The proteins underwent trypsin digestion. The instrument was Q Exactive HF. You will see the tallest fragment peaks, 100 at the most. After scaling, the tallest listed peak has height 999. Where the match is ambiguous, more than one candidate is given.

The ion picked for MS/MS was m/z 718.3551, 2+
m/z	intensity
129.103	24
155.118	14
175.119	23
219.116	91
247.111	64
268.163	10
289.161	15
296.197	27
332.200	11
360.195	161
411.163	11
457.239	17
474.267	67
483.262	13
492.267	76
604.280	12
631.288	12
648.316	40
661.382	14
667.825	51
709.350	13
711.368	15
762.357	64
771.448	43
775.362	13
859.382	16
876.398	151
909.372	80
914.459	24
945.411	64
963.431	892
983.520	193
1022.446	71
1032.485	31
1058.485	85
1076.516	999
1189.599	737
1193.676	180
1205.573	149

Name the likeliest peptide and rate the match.
M[Oxidation]VIISNNC[Propionamide]PTTR
Confidence: strong, 90%

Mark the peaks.
175.119	y1
219.116	a2
247.111	b2
296.197	b3-CH4SO
332.200	a3
360.195	b3
457.239	y4-NH3
474.267	y4
631.288	y5-NH3
648.316	y5
709.350	prec-H2O^2
762.357	y6
876.398	y7
945.411	b8-NH3
963.431	y8
1076.516	y9
1189.599	y10

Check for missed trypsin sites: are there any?
No, none.